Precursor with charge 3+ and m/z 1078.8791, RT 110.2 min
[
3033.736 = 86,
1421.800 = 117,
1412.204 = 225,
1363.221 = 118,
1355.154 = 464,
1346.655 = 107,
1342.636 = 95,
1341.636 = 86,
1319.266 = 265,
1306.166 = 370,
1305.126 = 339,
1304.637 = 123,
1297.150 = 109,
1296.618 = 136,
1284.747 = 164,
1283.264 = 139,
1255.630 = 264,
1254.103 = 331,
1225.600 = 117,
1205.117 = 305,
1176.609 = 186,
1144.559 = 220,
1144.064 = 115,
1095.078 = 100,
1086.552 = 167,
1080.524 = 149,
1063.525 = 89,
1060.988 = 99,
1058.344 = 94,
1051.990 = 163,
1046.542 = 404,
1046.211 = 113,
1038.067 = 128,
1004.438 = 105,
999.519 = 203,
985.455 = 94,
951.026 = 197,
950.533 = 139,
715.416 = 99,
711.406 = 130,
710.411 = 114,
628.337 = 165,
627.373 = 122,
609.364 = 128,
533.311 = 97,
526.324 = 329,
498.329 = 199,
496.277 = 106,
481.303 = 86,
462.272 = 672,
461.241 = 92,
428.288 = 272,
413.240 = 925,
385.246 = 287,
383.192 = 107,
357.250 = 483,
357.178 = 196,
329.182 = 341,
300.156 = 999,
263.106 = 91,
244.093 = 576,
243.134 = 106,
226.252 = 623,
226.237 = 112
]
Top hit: IGELITTGYDSSPNVS(+79.97)VHGASNFGPLLAPIK, good, 90%
PTMs: phosphorylation on S16
Mass error: +4.5 ppm
Share of listed intensity explained: 58%
Cleavages seen: 13 of 30
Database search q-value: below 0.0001
Measured neutral mass: 3233.615 Da
Matched peaks: 300.156 = b3, 413.240 = b4, 357.250 = y3, 1355.154 = y26++, 1046.542 = precursor-H3PO4+++ M+1, 1306.166 = y26-H3PO4++, 1254.103 = y24++, 526.324 = b5, 1205.117 = y24-H3PO4++, 385.246 = a4, 428.288 = y4, 1255.630 = y25-H3PO4++, 1144.559 = y22++ M+1, 999.519 = y19++, 498.329 = a5, 1176.609 = y23-H3PO4++, 1086.552 = y21++, 1284.747 = y13, 950.533 = y19-H3PO4++, 711.406 = y14++, 609.364 = b6-H2O, 1304.637 = y25++, 627.373 = b6, 1421.800 = y14, 1225.600 = y23++, 1144.064 = y22++, 710.411 = b7-H2O, 1046.211 = precursor-H3PO4+++, 1346.655 = y26-NH3++, 243.134 = internal EL, 1095.078 = y22-H3PO4++, 1063.525 = b10

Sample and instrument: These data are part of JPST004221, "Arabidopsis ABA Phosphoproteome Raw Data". Source organism: Arabidopsis thaliana. Experimental condition: strain: Col-0; genotype: wild type; material: shoot; treatment: abscisic acid (ABA); dose: 50 µM; time: 90 min; extract: phosphopeptide enrichment (HAMMOC). Digestion protease: trypsin. Spectra from Q Exactive, fragmentation method HCD.